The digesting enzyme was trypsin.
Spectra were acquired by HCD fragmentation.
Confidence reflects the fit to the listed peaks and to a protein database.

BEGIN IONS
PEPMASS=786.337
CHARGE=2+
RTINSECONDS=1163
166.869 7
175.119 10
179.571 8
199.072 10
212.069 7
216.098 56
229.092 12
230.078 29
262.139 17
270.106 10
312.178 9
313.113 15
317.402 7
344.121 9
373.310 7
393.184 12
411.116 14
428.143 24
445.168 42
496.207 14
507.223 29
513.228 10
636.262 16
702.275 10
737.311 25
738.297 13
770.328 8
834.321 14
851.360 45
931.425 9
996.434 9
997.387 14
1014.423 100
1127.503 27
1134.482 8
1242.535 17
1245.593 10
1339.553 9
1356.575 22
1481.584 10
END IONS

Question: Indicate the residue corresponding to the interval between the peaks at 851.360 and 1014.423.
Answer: Gap: 163.063 | Match: tyrosine (Y) | Residue mass: 163.063

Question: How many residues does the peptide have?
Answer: 13 residues long.

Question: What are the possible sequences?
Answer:
1. TNNDIYNTENMDK | 0.99

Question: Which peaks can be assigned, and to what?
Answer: 262.139 y2 | 393.184 y3 | 507.223 y4 | 636.262 y5 | 737.311 y6 | 851.360 y7 | 1014.423 y8 | 1127.503 y9 | 1242.535 y10 | 1356.575 y11 | 216.098 b2 | 445.168 b4 | 834.321 y7-NH3 | 997.387 y8-NH3 | 1339.553 y11-NH3 | 199.072 b2-NH3 | 313.113 b3-NH3 | 428.143 b4-NH3 | 229.092 internal NN | 230.078 internal ND | 344.121 internal NND

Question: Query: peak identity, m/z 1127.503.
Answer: The m/z 1127.503 peak is y9, meaning the last 9 residues (IYNTENMDK), charge 1+.

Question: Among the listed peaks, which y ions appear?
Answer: y2, y3, y4, y5, y6, y7, y8, y9, y10 and y11.

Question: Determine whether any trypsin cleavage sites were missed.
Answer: None were missed.